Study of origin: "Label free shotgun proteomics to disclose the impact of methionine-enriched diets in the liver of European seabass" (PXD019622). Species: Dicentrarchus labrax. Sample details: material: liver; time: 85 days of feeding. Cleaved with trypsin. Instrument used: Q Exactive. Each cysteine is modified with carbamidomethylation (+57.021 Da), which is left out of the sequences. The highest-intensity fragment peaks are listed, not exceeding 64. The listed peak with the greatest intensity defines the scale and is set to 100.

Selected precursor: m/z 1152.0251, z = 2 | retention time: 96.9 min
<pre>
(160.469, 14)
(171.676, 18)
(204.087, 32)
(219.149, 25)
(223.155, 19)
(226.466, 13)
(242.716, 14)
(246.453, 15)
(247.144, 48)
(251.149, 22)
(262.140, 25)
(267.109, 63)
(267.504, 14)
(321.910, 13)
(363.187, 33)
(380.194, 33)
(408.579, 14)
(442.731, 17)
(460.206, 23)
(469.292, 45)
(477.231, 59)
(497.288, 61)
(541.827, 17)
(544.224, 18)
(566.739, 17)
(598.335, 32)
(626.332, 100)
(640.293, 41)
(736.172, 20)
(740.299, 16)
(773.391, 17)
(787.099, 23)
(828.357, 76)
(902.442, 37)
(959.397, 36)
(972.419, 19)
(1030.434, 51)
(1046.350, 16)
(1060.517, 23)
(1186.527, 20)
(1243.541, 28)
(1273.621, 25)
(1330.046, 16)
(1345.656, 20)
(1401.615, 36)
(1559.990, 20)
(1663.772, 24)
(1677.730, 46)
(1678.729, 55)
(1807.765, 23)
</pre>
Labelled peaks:
262.140,y_2
363.187,y_3
477.231,y_4
640.293,y_5
828.357,y_7
959.397,y_8
1030.434,y_9
1186.527,y_11
1243.541,y_12
1401.615,y_14
1677.730,y_16
972.419,y_18 2+
247.144,b_2
497.288,b_4
626.332,b_5
902.442,b_7
1060.517,b_9
1273.621,b_12
1663.772,b_16
460.206,y_4-NH3
219.149,a_2
469.292,a_4
598.335,a_5
223.155,int. IH-CO
251.149,int. IH
267.109,int. HE
380.194,int. IHE
1678.729,y_16 isotope
ID: FVIHEFEGTGGVAMGMYNTDK (0.99)
Calculated mass: 2302.0398 Da
Precursor mass error: -1.8 ppm
Intensity explained: 74%
Cleavages seen: 14 of 20
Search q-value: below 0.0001
From protein: Isocitrate dehydrogenase [NADP] (idh1, A0A8C4IYQ0)
Residues: 183-203